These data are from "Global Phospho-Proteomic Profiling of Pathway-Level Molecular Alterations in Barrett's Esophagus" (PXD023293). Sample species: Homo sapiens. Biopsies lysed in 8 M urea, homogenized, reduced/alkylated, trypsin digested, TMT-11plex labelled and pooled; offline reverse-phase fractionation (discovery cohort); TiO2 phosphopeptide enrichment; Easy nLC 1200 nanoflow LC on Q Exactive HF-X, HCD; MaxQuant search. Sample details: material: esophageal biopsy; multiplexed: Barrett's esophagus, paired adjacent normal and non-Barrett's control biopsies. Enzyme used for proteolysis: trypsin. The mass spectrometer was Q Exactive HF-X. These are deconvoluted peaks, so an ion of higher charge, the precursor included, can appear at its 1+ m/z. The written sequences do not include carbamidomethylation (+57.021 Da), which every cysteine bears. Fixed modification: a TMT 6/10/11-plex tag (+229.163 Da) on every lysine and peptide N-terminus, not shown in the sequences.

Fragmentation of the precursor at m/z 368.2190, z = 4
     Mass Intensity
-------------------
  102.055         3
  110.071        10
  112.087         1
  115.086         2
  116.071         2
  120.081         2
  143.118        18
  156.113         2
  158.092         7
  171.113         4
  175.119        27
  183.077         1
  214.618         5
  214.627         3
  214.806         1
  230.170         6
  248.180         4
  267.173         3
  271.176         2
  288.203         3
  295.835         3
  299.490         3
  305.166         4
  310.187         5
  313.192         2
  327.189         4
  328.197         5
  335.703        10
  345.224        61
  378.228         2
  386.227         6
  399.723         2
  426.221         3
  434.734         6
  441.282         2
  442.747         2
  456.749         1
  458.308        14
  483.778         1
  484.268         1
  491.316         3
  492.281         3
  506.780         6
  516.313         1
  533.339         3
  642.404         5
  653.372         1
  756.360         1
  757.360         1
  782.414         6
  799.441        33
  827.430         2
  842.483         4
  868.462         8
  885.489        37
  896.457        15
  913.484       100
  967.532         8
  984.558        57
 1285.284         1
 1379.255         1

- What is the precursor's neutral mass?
  A neutral mass of 1468.847 Da follows from (m/z − 1.00728) × 4.

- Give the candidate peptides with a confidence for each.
  FRHENVIGIR (secure, 99%)

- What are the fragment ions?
  913.484 = b5, 345.224 = y3, 885.489 = a5, 799.441 = b4, 175.119 = y1, 143.118 = int. IG-CO, 896.457 = b5-NH3, 458.308 = y4, 110.071 = imm H, 335.703 = b3 2+, 158.092 = y1-NH3, 782.414 = b4-NH3, 230.170 = whole tag, 506.780 = b6 2+, 328.197 = y3-NH3, 642.404 = a3, 327.189 = b3-NH3 2+, 305.166 = b5 3+, 171.113 = int. IG, 102.055 = imm E, 288.203 = y2, 267.173 = b2 2+, 533.339 = b2, 441.282 = y4-NH3, 271.176 = y2-NH3, 120.081 = imm F, 516.313 = b2-NH3, 653.372 = b3-NH3, 112.087 = imm R-NH3